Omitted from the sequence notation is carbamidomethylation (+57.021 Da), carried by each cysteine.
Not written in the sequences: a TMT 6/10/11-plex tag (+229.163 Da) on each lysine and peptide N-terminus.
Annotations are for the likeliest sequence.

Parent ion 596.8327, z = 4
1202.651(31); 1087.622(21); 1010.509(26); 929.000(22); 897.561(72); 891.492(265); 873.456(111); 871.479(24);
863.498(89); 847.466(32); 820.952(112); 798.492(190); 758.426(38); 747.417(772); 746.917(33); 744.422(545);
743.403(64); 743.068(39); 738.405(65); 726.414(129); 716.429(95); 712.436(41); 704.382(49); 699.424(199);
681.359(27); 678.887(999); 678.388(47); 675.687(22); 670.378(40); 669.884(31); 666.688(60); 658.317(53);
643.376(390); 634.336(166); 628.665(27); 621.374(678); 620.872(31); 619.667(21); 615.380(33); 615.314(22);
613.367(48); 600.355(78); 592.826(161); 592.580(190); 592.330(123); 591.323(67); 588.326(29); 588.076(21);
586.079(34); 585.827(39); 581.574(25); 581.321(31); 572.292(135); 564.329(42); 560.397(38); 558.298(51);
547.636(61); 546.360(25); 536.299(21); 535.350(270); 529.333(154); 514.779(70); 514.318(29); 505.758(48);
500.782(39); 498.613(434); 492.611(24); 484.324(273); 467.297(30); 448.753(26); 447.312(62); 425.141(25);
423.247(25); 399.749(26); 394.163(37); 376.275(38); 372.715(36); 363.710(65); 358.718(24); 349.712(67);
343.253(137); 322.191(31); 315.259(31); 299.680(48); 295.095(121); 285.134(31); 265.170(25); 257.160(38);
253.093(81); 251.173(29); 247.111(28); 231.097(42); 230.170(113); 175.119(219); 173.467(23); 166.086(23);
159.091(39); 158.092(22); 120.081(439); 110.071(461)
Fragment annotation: 678.887 [y10^2+], 747.417 [y11^2+], 621.374 [y9^2+], 744.422 [b4], 110.071 [Imm-H], 120.081 [Imm-F], 498.613 [y11^3+], 643.376 [b3], 484.324 [y4], 535.350 [y7^2+], 891.492 [b5], 175.119 [y1], 592.580 [precursor-17^4+], 634.336 [b12^3+], 592.826 [precursor-17^4+ M+1], 529.333 [b2], 343.253 [b1], 572.292 [b7^2+], 726.414 [b4-18], 592.330 [precursor-18^4+], 230.170 [intact tag], 820.952 [y12^2+], 716.429 [a4], 863.498 [a5], 253.093 [internal-HD], 514.779 [b6^2+], 591.323 [b11^3+], 738.405 [y11-18^2+], 547.636 [y12^3+], 666.688 [b13^3+], 658.317 [b9^2+], 558.298 [b10^3+], 704.382 [b14^3+], 613.367 [y5], 712.436 [y6], 670.378 [y10-17^2+], 159.091 [Imm-W], 257.160 [y2-17], 615.380 [a3], 315.259 [a1], 581.321 [y13^3+], 285.134 [internal-FH], 669.884 [y10-18^2+], 467.297 [y4-17], 681.359 [y15^3+], 425.141 [internal-HDGD], 871.479 [y13^2+], 158.092 [y1-17]
Call: LWNTFHDGDKVEPIVR, probability 0.99
Modifications: only the fixed ones | Formula: C104[13C]8H172N26[15N]2O29 | Calculated mass: 2383.3054 Da | Precursor mass error: -1.6 ppm | Share of listed intensity explained: 78% | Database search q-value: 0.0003 | Species: Chaetomium thermophilum | Measured neutral mass: 2383.302 Da | Order not shown by the fragments: G8-D9

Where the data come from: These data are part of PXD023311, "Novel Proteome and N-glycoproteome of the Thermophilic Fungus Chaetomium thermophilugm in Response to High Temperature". The sample is from Thermochaetoides thermophila. Sample details: strain: CGMCC 3.17990; material: mycelium; medium: CCM medium; time: 3 days growth; temperature: 30, 50 and 55 °C mixed in one TMT set; fraction: 8. The digestion used trypsin. Peptides were fragmented with HCD and the spectra were recorded on Q Exactive Plus.